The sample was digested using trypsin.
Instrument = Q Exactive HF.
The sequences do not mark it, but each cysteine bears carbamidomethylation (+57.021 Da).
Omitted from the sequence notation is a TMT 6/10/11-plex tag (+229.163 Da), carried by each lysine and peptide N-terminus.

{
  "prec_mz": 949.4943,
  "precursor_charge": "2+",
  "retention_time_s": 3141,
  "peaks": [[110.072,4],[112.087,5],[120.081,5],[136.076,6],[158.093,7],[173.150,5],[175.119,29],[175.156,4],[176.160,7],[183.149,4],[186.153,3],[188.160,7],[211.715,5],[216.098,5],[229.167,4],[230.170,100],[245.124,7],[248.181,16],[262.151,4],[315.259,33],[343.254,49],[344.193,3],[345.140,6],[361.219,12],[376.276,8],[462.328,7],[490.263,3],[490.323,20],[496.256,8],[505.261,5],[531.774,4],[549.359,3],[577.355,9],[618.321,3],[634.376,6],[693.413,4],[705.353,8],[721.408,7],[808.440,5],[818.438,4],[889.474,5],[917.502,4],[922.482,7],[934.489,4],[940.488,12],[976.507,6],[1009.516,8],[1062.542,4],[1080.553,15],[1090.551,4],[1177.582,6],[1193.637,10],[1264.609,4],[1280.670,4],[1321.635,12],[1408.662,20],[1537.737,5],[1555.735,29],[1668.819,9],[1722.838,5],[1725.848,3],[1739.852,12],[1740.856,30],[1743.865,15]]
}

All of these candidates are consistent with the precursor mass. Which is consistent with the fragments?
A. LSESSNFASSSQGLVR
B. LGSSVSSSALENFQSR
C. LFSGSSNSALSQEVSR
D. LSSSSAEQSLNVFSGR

Best fit: C

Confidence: 99%
Peak labels: 175.12 y1, 262.15 y2, 361.22 y3, 490.26 y4, 618.32 y5, 705.35 y6, 818.44 y7, 889.47 y8, 976.51 y9, 1090.55 y10, 1177.58 y11, 1264.61 y12, 1321.64 y13, 1408.66 y14, 1555.74 y15, 343.25 b1, 490.32 b2, 577.36 b3, 634.38 b4, 721.41 b5, 808.44 b6, 922.48 b7, 1009.52 b8, 1080.55 b9, 1193.64 b10, 1280.67 b11, 158.09 y1-NH3, 245.12 y2-NH3, 344.19 y3-NH3, 1537.74 y15-H2O, 1062.54 b9-H2O, 315.26 a1, 462.33 a2, 549.36 a3, 693.41 a5, 940.49 parent-H2O^2+, 216.10 int. SQ, 345.14 int. SQE, 112.09 R-NH3 immonium, 120.08 F immonium, 230.17 whole tag